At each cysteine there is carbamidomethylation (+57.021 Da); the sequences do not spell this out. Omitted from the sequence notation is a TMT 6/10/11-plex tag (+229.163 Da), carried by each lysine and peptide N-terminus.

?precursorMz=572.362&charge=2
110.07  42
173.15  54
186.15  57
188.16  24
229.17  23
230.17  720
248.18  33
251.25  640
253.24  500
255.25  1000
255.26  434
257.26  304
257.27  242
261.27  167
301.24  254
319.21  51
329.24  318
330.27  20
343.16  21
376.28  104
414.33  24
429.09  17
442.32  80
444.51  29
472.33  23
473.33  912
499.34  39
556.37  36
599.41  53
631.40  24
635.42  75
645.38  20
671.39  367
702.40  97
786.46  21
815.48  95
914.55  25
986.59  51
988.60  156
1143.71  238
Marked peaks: 376.28 (y1+), 473.33 (y2+), 645.38 (y4+), 702.40 (y5+), 815.48 (y6+), 329.24 (b1+), 442.32 (b2+), 499.34 (b3+), 556.37 (b4+), 671.39 (b5+), 301.24 (a1+), 414.33 (a2+), 1143.71 (prec+), 343.16 (internal IGGD), 230.17 (intact tag)
Peptide call: VIGGDPK (prob. 99%)
Modified residues: only the fixed ones
Molecular formula: C46[13C]8H92N10[15N]2O14
Calculated mass: 1142.7065 Da
Cleavages seen: 6 of 6
Protein: WD repeat domain 1 (A0A3Q2DVI0)
Position in protein: 22-28
Organism: Cyprinodon variegatus
Observed mass: 1142.709 Da

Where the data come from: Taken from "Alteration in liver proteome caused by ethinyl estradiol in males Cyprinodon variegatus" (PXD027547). Material from Cyprinodon variegatus was analysed. Sample details: run type: fraction series; material: liver; sex: male; TMT mix: 5 ethinyl estradiol 100 ng/L pools and 5 solvent control (DMSO) pools; time: 7 days exposure. The proteins underwent trypsin digestion. The peptides were measured on LTQ Orbitrap Elite.